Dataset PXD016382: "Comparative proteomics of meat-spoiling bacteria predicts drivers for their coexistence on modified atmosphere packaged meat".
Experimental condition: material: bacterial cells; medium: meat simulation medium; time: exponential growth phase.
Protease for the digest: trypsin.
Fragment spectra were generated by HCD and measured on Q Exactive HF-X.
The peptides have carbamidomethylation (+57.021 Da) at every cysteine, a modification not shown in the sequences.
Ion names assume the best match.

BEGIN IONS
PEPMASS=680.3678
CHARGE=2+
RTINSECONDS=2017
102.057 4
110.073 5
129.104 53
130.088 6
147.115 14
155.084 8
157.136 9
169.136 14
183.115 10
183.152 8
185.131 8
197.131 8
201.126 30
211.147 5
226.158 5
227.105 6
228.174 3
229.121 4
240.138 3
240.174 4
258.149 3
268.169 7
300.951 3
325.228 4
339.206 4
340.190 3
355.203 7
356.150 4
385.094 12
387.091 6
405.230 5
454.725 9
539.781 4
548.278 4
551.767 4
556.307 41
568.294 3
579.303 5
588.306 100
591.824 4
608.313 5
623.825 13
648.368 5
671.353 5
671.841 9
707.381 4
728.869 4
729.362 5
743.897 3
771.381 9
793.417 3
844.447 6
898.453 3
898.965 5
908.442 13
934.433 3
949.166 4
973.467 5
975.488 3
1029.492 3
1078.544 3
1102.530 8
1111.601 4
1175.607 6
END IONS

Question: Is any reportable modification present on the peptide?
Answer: Yes, report oxidation on M9.

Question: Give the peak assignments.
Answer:
588.31: y11(2+)
129.10: y1-H2O
556.31: y11-CH4SO(2+)
147.12: y1
908.44: y8
623.83: y12(2+)
157.14: a2
771.38: y7
454.73: y8(2+)
185.13: b2
268.17: int. PGI
844.45: y8-CH4SO
130.09: y1-NH3
1175.61: y11
608.31: y6
405.23: int. PGIH
110.07: imm. H
648.37: parent-CH4SO(2+)
579.30: y11-H2O(2+)
591.82: y12-CH4SO(2+)
707.38: y7-CH4SO
539.78: y10(2+)
339.21: b4
1111.60: y11-CH4SO
1078.54: y10
228.17: y2-H2O
568.29: int. PGIHY

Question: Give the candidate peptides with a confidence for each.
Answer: IAPGIHYTM[Oxidation]GGVK
Est. probability: 99%

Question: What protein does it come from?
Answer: Flavocytochrome c (CKN69_03050, A0A5F0MG62, Carnobacterium divergens), residues 435 to 447 (not unique: other genes encoding it, 1).

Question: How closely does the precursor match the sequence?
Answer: The calculated m/z equals 680.3581; accordingly, the error equals +14.2 ppm.

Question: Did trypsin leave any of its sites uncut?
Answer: Zero.

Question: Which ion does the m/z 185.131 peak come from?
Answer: The annotation at m/z 185.131 is b2, which stands for the first 2 residues (IA), charge 1+.